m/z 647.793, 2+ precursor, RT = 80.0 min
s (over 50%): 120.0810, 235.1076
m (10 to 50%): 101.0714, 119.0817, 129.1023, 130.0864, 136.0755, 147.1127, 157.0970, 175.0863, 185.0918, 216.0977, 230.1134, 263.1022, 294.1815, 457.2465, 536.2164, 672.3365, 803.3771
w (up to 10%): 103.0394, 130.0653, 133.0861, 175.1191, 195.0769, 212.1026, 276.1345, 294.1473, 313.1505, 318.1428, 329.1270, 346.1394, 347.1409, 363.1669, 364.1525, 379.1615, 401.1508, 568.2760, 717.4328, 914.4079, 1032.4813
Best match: DFTQMSQYFK
P(correct): 99%
Also possible: none close
PTMs: none
Share of listed intensity explained: 77%
From protein: DNA topoisomerase 1 (TOP1, P11387)
Protein positions: 301-310
Measured neutral mass: 1293.571 Da
Interpreted peaks: 235.11: a(2), 120.08: imm. F, 147.11: y(1), 294.18: y(2), 263.10: b(2), 216.10: internal SQ, 672.34: y(5), 129.10: y(1)-H2O, 230.11: internal TQ, 101.07: imm. Q, 803.38: y(6), 130.09: y(1)-NH3, 457.25: y(3), 136.08: imm. Y, 347.14: internal QMS, 914.41: y(7)-NH3, 346.14: b(3)-H2O, 379.16: internal SQY, 212.10: internal TQ-H2O, 329.13: internal QMS-H2O, 1032.48: y(8), 568.28: y(4)-NH3, 364.15: b(3)

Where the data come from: The biological source of the sample is Homo sapiens. The sample: material: primary macrophages; treatment: influenza A virus infection (H3N2 Udorn); time: 6 h; extract: phosphopeptide enrichment (iron affinity); method: Q Exactive positive DDA top10 HCD, 110 min gradient. Fragment ions were generated by HCD.